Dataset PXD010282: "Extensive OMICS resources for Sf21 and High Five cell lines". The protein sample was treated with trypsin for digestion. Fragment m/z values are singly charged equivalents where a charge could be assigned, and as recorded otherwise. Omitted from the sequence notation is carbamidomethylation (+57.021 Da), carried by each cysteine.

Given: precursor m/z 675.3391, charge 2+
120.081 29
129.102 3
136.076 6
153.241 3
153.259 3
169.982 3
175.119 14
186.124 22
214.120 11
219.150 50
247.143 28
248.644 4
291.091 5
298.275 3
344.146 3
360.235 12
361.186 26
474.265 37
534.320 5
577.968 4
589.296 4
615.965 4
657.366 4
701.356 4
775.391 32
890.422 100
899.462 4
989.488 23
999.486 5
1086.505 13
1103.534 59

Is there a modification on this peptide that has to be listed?
The answer is yes: deamidation on N5.

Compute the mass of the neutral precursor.
The expression (m/z − 1.00728) × 2 evaluates to 1348.664 Da.

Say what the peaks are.
890.422 (y(8)+) | 1103.534 (y(10)+) | 219.150 (a(2)+) | 474.265 (y(4)+) | 775.391 (y(7)+) | 120.081 (immonium F) | 247.143 (b(2)+) | 361.186 (b(3)+) | 989.488 (y(9)+) | 186.124 (internal VN-CO) | 175.119 (y(1)+) | 1086.505 (y(10)-NH3+) | 214.120 (internal VN) | 589.296 (y(5)+)

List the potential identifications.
{"FVNVN[Deamidated]SVDGLER": 0.99}

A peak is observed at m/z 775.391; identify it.
It is y(7)+ at m/z 775.391: the last 7 residues (SVDGLER), charge 1+.

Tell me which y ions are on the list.
y1, y4, y5, y7, y8, y9 and y10.